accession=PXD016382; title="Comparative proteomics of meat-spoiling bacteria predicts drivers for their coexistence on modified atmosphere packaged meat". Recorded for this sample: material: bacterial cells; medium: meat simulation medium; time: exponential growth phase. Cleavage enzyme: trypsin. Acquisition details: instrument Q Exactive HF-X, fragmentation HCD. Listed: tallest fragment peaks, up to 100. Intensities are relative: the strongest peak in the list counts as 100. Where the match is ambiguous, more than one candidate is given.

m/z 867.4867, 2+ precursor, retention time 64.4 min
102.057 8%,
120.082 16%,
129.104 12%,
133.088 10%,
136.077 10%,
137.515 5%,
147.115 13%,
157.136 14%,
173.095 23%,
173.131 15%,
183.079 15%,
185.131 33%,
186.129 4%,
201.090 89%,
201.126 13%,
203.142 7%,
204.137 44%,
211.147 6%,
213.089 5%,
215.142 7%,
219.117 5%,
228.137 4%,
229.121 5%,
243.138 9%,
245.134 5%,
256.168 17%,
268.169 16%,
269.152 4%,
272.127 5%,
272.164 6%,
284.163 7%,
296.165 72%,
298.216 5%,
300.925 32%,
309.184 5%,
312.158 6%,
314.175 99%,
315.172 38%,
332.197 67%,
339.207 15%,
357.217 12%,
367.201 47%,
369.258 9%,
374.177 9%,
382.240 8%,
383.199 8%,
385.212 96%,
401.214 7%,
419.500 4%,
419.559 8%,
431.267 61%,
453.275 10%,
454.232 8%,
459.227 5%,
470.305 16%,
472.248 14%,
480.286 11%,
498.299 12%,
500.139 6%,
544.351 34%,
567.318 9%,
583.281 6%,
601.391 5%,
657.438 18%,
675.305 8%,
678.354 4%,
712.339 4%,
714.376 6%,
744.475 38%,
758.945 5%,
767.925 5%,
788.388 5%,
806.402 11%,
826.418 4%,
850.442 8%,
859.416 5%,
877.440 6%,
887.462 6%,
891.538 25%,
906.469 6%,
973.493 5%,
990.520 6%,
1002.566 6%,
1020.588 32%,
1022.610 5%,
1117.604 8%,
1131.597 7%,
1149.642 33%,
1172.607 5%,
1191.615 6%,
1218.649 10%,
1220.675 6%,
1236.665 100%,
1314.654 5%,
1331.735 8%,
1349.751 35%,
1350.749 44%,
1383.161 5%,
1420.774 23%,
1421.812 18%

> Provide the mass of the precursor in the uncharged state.
1732.959 Da, obtained as 2 × (m/z − 1.00728).

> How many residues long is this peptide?
16 residues in total.

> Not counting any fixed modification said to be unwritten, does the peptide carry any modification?
No, there is none to report.

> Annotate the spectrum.
147.115 [y1] | 204.137 [y2] | 332.197 [y3] | 431.267 [y4] | 544.351 [y5] | 657.438 [y6] | 744.475 [y7] | 891.538 [y8] | 1020.588 [y9] | 1236.665 [y11] | 1349.751 [y12] | 201.090 [b2] | 314.175 [b3] | 385.212 [b4] | 498.299 [b5] | 714.376 [b7] | 129.104 [y1-H2O] | 315.172 [y3-NH3] | 1002.566 [y9-H2O] | 1218.649 [y11-H2O] | 1331.735 [y12-H2O] | 183.079 [b2-H2O] | 296.165 [b3-H2O] | 367.201 [b4-H2O] | 480.286 [b5-H2O] | 567.318 [b6-H2O] | 1172.607 [b11-H2O] | 102.057 [a1] | 173.095 [a2] | 357.217 [a4] | 470.305 [a5] | 157.136 [AL-CO internal] | 173.131 [LS-CO internal] | 185.131 [AL internal] | 201.126 [LS internal] | 228.137 [VQ internal] | 256.168 [ALA internal] | 272.164 [ALS internal] | 298.216 [LAL internal] | 369.258 [ALAL internal] | 120.082 [imm(F)] | 1350.749 [y12 M+1]

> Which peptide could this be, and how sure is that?
EALALSEEFSLLVQGK (prob. 0.90)

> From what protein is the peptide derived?
SUF system NifU family Fe-S cluster assembly protein (RAK27_00390, A0AAW9JY24, Carnobacterium maltaromaticum), residues 87 to 102.

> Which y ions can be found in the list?
y1, y2, y3, y4, y5, y6, y7, y8, y9, y11 and y12.

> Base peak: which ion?
m/z 1236.665 is y11: the last 11 residues (SEEFSLLVQGK), charge 1+.